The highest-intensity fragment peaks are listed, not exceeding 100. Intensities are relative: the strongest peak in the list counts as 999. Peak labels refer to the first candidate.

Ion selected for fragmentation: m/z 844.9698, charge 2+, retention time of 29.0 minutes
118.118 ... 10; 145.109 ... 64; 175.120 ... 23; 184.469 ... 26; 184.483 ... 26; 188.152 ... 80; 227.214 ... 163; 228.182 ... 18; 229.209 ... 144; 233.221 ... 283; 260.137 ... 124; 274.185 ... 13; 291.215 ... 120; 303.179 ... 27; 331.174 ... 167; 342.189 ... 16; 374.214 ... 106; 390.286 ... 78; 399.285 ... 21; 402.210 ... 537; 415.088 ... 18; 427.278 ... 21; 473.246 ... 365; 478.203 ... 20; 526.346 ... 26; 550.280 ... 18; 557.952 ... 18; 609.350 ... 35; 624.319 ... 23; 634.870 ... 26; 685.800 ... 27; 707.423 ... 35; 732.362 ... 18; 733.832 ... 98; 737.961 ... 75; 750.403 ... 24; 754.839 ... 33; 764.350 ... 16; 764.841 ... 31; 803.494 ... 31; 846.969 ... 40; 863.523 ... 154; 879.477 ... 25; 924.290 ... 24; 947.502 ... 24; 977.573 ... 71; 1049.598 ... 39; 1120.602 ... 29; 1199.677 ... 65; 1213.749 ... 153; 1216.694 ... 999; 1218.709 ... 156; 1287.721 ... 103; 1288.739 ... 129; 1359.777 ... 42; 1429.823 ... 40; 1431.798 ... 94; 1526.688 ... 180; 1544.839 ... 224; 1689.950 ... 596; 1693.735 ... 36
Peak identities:
175.120  y1+
863.523  y6+
977.573  y7+
1216.694  y10+
1287.721  y11+
1429.823  y13+
260.137  b1+
331.174  b2+
402.210  b3+
473.246  b4+
1199.677  y10-NH3+
303.179  a2+
374.214  a3+
427.278  int. PGK(itraq4)
526.346  int. PGK(itraq4)V
145.109  whole tag
Candidates, best first: {"(itraq4)-DAAAPAANPGK(itraq4)VYR": 0.99}
Mods: an iTRAQ 4-plex tag on the N-terminus and an iTRAQ 4-plex tag on K11 | Molecular formula: C69[13C]6H121N21[15N]2O21 | Calculated mass: 1687.9249 Da | Precursor mass error: +0.1 ppm | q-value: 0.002 | Precursor neutral mass: 1687.925 Da

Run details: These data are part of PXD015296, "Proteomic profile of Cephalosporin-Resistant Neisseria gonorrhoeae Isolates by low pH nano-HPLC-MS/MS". Sample organism: Neisseria gonorrhoeae. Cells grown 20 h on GC agar, lysed in urea/SDS with sonication, reduced, alkylated, acetone-precipitated, trypsin-digested, iTRAQ 4plex labelled and pooled; high-pH RP fractionation into 12 fractions; nano-LC C18 on Q Exactive. Sample conditions: material: cells; medium: GC agar; time: 20 h growth; extract: whole-cell lysate, tryptic peptides; itraq channels: reference strain ATCC 49226 (114) and three cephalosporin-resistant clinical isolates (115, 116, 117). Enzyme used for proteolysis: trypsin. MS used: Q Exactive.